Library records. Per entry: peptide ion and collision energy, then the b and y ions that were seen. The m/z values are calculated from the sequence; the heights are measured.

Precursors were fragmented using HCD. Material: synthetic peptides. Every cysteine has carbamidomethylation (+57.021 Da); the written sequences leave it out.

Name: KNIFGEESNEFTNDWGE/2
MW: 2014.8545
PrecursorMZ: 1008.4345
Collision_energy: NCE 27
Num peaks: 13
148.060 46 y1
356.229 90 b3
391.161 100 y3
503.298 69 b4
689.362 96 b6
698.823 31 b12^2
721.279 67 y6
813.358 71 b14^2
818.404 80 b7
906.397 76 b15^2
1148.522 89 b10
1295.590 67 b11
1396.638 45 b12

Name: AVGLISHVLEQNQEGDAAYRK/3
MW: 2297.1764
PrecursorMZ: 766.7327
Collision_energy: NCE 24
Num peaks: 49
147.113 5 y1
171.113 32 b2
228.134 25 b3
303.214 2 y2
304.679 9 y5^2
341.218 32 b4
362.193 2 y6^2
390.704 9 y7^2
454.302 14 b5
455.225 5 y8^2
466.277 6 y3
510.298 4 b10^2
519.254 7 y9^2
537.314 5 y4
541.334 4 b6
574.327 6 b11^2
576.276 12 y10^2
608.352 24 y5
631.349 10 b12^2
640.305 18 y11^2
678.393 5 b7
695.378 16 b13^2
704.826 12 y12^2
723.378 10 y6
759.899 17 b14^2
777.462 12 b8
780.400 48 y7
810.902 12 y14^2
845.923 7 b16^2
879.432 30 y15^2
881.442 2 b17^2
890.546 18 b9
909.442 34 y8
916.961 2 b18^2
922.948 97 y16^2
979.490 76 y17^2
1019.588 24 b10
1036.032 5 y18^2
1037.501 10 y9
1064.543 100 y19^2
1076.543 5 b20^2
1114.077 2 y20^2
1147.647 14 b11
1151.544 5 y10
1261.690 7 b12
1389.749 2 b13
1518.791 1 b14
1521.729 3 y13
1690.839 1 b16

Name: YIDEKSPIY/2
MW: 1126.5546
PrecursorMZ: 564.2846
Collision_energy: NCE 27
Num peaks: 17
182.081 51 y1
277.155 31 b2
295.165 4 y2
368.679 1 b6^2
392.218 15 y3
417.206 27 b7^2
473.748 3 b8^2
479.250 13 y4
482.753 1 y8^2
521.224 4 b4
607.345 9 y5
649.319 5 b5
736.351 22 b6
833.404 15 b7
851.415 100 y7
946.488 35 b8
964.499 13 y8